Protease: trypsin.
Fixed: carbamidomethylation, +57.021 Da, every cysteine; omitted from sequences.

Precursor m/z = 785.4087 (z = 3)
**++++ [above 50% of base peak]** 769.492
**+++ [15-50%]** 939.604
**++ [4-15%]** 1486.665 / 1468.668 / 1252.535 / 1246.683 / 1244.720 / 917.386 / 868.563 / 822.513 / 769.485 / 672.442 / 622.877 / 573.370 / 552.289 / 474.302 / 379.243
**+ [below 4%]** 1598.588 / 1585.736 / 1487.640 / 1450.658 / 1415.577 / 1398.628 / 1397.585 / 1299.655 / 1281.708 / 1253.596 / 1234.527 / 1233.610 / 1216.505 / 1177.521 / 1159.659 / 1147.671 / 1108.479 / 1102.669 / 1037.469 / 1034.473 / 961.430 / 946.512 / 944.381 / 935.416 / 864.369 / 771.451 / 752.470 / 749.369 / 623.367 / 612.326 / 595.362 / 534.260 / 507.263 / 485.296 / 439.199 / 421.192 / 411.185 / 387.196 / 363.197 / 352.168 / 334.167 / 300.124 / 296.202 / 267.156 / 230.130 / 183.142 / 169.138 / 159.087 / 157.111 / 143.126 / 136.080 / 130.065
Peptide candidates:
* FFGSLPDSWASGYAVPVVTVVR: high, 99%
PTMs: none
Share of listed intensity explained: 56%
Measured neutral mass: 2353.204 Da
Peaks accounted for: 352.168 -> b3, 421.192 -> b4-H2O, 439.199 -> b4, 474.302 -> y4, 552.289 -> b5, 573.370 -> y5, 672.442 -> y6, 752.470 -> y7-NH3, 769.492 -> y7, 868.563 -> y8, 939.604 -> y9, 1037.469 -> b9, 1102.669 -> y10, 1177.521 -> b11-H2O, 1468.668 -> b14-H2O, 1486.665 -> b14, 1585.736 -> b15